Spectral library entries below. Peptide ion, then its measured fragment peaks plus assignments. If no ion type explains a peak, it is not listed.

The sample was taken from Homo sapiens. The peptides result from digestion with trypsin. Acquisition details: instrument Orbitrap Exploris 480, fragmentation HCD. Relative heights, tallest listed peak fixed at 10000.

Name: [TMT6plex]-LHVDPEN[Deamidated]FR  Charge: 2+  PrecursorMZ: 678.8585
[110.071, 1759] [Imm-H]
[120.081, 616] [Imm-F]
[158.093, 316] [y1-NH3]
[175.119, 1674] [y1]
[230.170, 5093] [cleaved tag]
[275.117, 351] [y4-NH3^2+]
[305.161, 471] [y2-NH3]
[315.259, 961] [a1]
[322.187, 10000] [y2]
[343.254, 1519] [b1]
[352.162, 475] [internal HVD]
[419.207, 238] [y3-H2O]
[420.185, 198] [y3-NH3]
[437.216, 1159] [y3]
[452.317, 356] [a2]
[480.314, 2039] [b2]
[579.385, 806] [b3]
[646.277, 212] [y5-NH3]
[663.309, 3298] [y5]
[694.410, 4456] [b4]
[920.507, 205] [b6]
[1014.470, 311] [y8]
[1035.530, 1105] [b7]
Est. probability: 0.99